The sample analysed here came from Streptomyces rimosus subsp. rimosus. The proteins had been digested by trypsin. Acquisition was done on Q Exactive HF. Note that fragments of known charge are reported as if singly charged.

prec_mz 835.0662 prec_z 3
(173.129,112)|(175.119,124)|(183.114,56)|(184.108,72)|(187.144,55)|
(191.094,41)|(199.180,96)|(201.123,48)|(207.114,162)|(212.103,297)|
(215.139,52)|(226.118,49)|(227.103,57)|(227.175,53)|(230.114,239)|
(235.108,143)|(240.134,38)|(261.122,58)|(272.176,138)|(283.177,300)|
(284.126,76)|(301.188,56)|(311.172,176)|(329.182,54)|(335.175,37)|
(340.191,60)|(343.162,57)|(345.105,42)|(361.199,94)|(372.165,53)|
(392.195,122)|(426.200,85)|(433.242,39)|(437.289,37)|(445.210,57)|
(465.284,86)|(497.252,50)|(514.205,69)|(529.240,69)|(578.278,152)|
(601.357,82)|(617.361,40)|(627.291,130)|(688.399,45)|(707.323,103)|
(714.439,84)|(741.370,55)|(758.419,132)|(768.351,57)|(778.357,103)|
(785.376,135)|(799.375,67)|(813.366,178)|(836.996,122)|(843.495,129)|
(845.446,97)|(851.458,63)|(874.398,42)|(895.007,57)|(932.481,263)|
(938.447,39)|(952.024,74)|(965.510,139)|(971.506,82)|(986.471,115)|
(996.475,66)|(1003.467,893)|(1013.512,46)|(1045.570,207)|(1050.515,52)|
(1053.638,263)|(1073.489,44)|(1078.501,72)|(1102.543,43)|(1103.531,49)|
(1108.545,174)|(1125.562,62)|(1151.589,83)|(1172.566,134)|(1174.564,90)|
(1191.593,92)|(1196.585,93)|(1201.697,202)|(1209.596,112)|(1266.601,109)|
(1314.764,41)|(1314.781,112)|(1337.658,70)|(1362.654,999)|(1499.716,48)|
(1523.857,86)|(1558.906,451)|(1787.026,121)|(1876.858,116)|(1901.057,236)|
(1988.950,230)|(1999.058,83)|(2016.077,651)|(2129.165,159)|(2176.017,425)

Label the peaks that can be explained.
335.175 [y3], 392.195 [y4], 578.278 [y5], 707.323 [y6], 778.357 [y7], 1003.467 [y9], 1102.543 [y10], 1362.654 [y12], 1499.716 [y13], 1988.950 [y17], 230.114 [b3], 329.182 [b4], 212.103 [b3-H2O], 311.172 [b4-H2O], 497.252 [b5-H2O], 986.471 [b9-H2O], 301.188 [a4], 343.162 [IND internal], 426.200 [PQAE internal], 514.205 [NDFH internal], 529.240 [WIND internal]

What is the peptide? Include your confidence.
AGTVWINDFHPYVPQAEWGGMK [high, 99%]

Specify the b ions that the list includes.
b3 and b4.

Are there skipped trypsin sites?
The peptide contains none.

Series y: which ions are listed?
y3, y4, y5, y6, y7, y9, y10, y12, y13 and y17.